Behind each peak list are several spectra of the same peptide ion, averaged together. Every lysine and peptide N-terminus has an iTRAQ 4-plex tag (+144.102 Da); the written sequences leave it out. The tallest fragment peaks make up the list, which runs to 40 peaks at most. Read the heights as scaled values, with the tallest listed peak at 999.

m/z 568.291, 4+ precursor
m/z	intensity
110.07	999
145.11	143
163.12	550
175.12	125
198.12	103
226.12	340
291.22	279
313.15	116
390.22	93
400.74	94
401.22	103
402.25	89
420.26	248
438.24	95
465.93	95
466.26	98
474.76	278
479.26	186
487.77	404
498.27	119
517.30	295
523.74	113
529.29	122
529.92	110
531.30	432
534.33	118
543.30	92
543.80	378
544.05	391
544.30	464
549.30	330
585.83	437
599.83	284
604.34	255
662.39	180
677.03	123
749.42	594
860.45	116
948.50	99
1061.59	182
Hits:
* EGS[Phospho]KEFIHPQSIEEK - 0.99
Monoisotopic mass: 2269.1357 Da | Share of listed intensity explained: 71% | Taxon: Mus musculus
Annotated peaks:
| m/z | ion |
|---|---|
| 291.22 | y1 |
| 420.26 | y2 |
| 549.30 | y3 |
| 662.39 | y4 |
| 749.42 | y5 |
| 487.77 | y7^2+ |
| 523.74 | b6^2+ |
| 402.25 | y2-18 |
| 531.30 | y3-18 |
| 860.45 | y6-17 |
| 479.26 | y7-17^2+ |
| 401.22 | b5-98^2+ |
| 948.50 | b6-98 |
| 474.76 | b6-98^2+ |
| 1061.59 | b7-98 |
| 599.83 | b8-98^2+ |
| 543.80 | prec-98^4+ |
| 198.12 | PQ-28 internal |
| 226.12 | PQ internal |
| 313.15 | PQS internal |
| 110.07 | H immonium |
| 145.11 | cleaved tag |
| 544.05 | prec-98^4+ isotope |
| 544.30 | prec-98^4+ 2nd isotope |

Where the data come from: This sample is of Mus musculus origin. Fragmentation technique: HCD.